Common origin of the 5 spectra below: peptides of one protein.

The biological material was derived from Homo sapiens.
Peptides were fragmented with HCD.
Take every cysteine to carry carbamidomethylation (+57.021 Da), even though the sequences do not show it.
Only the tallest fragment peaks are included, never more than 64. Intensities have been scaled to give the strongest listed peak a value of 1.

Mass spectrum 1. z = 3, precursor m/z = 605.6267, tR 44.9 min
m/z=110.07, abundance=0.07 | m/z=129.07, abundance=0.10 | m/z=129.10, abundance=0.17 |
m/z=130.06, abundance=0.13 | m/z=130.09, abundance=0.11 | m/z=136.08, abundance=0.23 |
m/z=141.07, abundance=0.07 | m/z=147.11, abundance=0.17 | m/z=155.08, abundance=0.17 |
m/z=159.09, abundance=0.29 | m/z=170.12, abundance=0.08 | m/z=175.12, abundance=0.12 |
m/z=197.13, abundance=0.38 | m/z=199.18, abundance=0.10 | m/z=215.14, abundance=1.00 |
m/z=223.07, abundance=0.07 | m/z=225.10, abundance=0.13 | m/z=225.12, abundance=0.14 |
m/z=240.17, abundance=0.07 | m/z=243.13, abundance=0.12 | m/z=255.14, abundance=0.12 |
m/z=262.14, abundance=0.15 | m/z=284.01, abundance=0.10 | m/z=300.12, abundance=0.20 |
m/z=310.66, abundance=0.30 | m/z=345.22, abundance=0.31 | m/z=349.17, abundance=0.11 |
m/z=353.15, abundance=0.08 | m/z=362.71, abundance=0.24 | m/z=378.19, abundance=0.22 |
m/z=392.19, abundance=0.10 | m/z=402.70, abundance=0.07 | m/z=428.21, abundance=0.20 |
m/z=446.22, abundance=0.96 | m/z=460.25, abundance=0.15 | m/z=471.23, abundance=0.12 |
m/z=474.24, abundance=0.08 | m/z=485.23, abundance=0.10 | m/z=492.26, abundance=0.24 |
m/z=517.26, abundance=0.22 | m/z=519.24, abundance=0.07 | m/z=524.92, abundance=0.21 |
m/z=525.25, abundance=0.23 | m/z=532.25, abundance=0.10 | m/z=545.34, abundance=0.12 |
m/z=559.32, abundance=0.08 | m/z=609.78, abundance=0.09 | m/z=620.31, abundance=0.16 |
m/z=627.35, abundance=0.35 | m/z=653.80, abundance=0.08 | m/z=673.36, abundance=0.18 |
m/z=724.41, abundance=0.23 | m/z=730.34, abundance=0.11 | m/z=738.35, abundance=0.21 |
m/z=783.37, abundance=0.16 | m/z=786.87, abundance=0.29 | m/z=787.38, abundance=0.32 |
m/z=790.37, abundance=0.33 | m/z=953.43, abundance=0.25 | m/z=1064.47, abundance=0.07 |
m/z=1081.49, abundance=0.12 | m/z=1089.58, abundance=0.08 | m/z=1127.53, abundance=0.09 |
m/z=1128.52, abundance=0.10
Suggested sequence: ELPGLSHQYWSAPSDK, confident
Peak assignments: a2 215.14 | y4 446.22 | y7 790.37 | y14++ isotope 787.38 | immonium W 159.09 | y14++ 786.87 | y8 953.43 | int PGLSH 492.26 | y14+++ isotope 525.25 | immonium Y 136.08 | y5 517.26 | y14+++ 524.92 | y13++ 738.35 | y4-H2O 428.21 | int PSD 300.12 | int PG 155.08 | y1 147.11 | y1-H2O 129.10 | int PGLSHQ 620.31 | y2 262.14 | b2-H2O 225.12 | int SH 225.10 | b2 243.13 | y9 1081.49 | y3 349.17 | y1-NH3 130.09 | y9-H2O++ 532.25 | y10++ 609.78 | int SHQ 353.15 | y9-NH3 1064.47 | immonium H 110.07

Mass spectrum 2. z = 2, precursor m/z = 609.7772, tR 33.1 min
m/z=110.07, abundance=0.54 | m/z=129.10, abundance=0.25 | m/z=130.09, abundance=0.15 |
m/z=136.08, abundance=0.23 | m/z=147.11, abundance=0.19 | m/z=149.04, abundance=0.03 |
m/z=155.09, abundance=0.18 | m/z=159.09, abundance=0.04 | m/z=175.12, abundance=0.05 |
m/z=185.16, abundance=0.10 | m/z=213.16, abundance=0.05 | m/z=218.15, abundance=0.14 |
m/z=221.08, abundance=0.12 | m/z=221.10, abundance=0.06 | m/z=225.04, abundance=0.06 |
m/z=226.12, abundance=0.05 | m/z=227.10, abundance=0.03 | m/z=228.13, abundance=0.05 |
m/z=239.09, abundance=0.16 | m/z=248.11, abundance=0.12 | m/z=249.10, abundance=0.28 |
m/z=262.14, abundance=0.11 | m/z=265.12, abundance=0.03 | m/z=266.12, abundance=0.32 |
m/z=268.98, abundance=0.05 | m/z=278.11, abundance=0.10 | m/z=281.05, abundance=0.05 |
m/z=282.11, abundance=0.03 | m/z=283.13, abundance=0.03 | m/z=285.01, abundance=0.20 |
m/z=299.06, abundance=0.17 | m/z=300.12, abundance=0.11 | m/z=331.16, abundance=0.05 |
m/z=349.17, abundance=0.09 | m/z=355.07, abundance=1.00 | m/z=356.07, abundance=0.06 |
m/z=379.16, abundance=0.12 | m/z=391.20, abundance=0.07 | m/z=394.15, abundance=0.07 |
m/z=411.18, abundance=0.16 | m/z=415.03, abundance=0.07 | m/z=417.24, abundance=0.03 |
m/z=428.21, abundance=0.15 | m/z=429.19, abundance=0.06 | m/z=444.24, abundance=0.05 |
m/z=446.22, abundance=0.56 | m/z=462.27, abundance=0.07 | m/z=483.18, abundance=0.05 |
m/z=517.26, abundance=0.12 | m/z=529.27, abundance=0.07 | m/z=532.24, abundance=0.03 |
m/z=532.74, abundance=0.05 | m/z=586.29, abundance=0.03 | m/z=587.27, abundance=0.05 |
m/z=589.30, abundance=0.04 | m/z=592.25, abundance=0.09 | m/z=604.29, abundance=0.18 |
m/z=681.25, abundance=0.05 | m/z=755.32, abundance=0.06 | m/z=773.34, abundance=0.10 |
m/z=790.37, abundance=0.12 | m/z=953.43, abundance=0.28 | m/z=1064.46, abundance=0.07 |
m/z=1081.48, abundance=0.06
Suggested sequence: HQYWSAPSDK, confident
Peak assignments: y4 446.22 | immonium H 110.07 | b2 266.12 | y8 953.43 | b2-NH3 249.10 | y1-H2O 129.10 | immonium Y 136.08 | y1 147.11 | y6 604.29 | b3-H2O 411.18 | y1-NH3 130.09 | y4-H2O 428.21 | b2-H2O 248.11 | y5 517.26 | y7 790.37 | int PSD 300.12 | y2 262.14 | b6 773.34 | y3 349.17 | y9-NH3 1064.46 | y9 1081.48 | b6-H2O 755.32 | b3 429.19 | y6-NH3 587.27 | y3-H2O 331.16 | immonium W 159.09 | int PSD-H2O 282.11 | y9-H2O++ 532.24

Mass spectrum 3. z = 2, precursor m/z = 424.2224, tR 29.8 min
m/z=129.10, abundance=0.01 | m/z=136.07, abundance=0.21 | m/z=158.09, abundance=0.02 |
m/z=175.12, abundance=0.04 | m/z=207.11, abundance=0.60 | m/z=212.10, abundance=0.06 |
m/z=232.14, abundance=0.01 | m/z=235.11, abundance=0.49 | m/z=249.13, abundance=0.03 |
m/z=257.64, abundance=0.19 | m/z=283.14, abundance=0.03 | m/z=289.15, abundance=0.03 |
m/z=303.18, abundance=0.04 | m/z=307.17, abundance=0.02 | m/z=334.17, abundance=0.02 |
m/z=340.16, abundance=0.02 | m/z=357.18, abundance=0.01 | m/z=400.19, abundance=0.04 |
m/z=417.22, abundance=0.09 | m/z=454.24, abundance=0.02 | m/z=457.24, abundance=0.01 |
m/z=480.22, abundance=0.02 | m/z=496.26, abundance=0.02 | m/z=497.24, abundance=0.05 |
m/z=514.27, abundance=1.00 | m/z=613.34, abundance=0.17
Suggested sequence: AYVPNAGR, confident
Peak assignments: y5 514.27 | a2 207.11 | b2 235.11 | immonium Y 136.07 | y5++ 257.64 | y6 613.34 | y4 417.22 | int PN 212.10 | y5-NH3 497.24 | y3 303.18 | y1 175.12 | y4-NH3 400.19 | int PNA 283.14 | y5-NH3++ 249.13 | y6++ 307.17 | b3 334.17 | y1-NH3 158.09 | int PNAG 340.16 | y2 232.14

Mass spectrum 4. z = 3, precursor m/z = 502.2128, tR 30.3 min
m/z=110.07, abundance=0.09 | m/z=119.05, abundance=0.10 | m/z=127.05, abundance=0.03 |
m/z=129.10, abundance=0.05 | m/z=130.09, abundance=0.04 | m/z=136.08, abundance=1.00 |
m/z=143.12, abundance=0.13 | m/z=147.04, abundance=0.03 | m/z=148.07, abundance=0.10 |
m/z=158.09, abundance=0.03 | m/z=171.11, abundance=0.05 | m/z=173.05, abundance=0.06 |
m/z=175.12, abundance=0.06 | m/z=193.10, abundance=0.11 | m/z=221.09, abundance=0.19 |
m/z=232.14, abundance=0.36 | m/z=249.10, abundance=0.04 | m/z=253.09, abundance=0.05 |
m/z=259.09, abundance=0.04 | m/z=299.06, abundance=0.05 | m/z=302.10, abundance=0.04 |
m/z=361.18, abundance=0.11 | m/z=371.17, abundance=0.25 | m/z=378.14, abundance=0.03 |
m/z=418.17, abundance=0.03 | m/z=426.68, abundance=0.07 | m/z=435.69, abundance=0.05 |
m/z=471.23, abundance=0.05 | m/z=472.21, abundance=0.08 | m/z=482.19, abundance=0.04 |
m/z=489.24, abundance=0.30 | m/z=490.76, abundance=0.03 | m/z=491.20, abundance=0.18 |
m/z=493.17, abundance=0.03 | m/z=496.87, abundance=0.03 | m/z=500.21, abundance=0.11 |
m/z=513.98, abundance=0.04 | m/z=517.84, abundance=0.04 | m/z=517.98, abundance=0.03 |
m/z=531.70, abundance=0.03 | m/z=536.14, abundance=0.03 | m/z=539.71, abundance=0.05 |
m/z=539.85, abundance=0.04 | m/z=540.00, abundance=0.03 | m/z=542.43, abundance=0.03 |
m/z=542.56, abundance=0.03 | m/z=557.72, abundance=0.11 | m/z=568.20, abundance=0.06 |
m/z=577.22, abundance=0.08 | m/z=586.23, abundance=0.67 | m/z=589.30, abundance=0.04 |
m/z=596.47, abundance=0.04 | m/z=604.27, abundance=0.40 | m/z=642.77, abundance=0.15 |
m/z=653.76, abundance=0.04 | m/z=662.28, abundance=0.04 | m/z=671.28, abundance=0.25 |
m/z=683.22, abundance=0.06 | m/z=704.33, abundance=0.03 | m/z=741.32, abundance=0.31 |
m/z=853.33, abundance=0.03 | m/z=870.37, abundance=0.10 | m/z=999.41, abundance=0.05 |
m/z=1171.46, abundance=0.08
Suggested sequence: YGIGDEEHDQEGR, confident
Peak assignments: immonium Y 136.08 | y10++ 586.23 | y5 604.27 | y2 232.14 | y6 741.32 | y4 489.24 | y6++ 371.17 | y12++ 671.28 | b2 221.09 | y8-H2O++ 491.20 | y11++ 642.77 | int GI-CO 143.12 | y8++ 500.21 | y9++ 557.72 | a2 193.10 | y3 361.18 | y7 870.37 | immonium H 110.07 | y10-H2O++ 577.22 | y10 1171.46 | y4-NH3 472.21 | y7-H2O++ 426.68 | y1 175.12 | int GD 173.05 | int GI 171.11 | int HD 253.09 | y8 999.41 | y7++ 435.69 | y4-H2O 471.23 | y12-H2O++ 662.28 | int EE 259.09 | int GDE 302.10 | y1-NH3 158.09

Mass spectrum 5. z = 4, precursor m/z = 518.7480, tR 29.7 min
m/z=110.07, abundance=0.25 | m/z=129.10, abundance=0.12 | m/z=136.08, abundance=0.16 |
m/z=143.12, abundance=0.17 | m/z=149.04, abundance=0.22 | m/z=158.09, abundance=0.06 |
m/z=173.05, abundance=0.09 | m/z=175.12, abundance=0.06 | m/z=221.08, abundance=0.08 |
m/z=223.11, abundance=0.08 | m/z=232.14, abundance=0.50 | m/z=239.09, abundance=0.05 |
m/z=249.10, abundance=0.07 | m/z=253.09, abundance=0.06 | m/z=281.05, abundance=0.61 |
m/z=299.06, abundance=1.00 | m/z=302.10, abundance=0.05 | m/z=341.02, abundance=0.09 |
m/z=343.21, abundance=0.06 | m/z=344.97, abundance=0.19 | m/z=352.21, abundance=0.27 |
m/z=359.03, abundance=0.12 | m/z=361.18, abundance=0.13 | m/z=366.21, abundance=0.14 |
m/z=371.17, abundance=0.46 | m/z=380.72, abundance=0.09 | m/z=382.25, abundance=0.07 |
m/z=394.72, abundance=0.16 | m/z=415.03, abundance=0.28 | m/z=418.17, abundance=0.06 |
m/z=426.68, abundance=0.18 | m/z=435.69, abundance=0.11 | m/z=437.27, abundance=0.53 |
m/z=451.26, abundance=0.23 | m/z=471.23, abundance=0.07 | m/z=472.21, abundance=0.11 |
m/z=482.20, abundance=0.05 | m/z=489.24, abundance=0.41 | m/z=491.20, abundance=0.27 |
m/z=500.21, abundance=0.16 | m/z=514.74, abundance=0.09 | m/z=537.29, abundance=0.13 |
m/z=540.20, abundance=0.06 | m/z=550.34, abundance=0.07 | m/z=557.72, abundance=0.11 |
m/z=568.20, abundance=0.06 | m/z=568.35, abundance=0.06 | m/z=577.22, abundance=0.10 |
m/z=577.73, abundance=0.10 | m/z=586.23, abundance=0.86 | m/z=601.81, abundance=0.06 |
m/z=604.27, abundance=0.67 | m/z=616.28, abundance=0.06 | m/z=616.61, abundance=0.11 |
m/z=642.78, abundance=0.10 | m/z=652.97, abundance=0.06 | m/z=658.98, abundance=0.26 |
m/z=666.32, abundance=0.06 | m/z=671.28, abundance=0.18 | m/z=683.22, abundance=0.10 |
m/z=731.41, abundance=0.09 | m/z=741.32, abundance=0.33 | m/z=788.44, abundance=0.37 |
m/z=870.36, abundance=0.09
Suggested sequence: (carb)-PLKVSYGIGDEEHDQEGR, fairly confident
Peak assignments: y10++ 586.23 | y5 604.27 | y2 232.14 | y6++ 371.17 | y4 489.24 | b7 788.44 | y6 741.32 | y8-H2O++ 491.20 | immonium H 110.07 | b8++ 451.26 | y12++ 671.28 | y7-H2O++ 426.68 | b7++ 394.72 | immonium Y 136.08 | y8++ 500.21 | b6++ 366.21 | b10++ 537.29 | y3 361.18 | y9++ 557.72 | y4-NH3 472.21 | y7++ 435.69 | y10-NH3++ 577.73 | y10-H2O++ 577.22 | y11++ 642.78 | b6 731.41 | int GD 173.05 | y7 870.36 | b5-H2O 550.34 | y4-H2O 471.23 | b12++ 666.32 | int HD 253.09 | b11++ 601.81 | y1 175.12 | y1-NH3 158.09 | int GDE 302.10

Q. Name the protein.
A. DNA repair nuclease/redox regulator APEX1 (APEX1, P27695).

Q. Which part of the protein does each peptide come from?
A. ELPGLSHQYWSAPSDK (110-125), HQYWSAPSDK (116-125), PLKVSYGIGDEEHDQEGR (139-156), YGIGDEEHDQEGR (144-156), AYVPNAGR (170-177).

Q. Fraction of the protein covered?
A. They cover 13% of the protein, 42 of its 318 residues.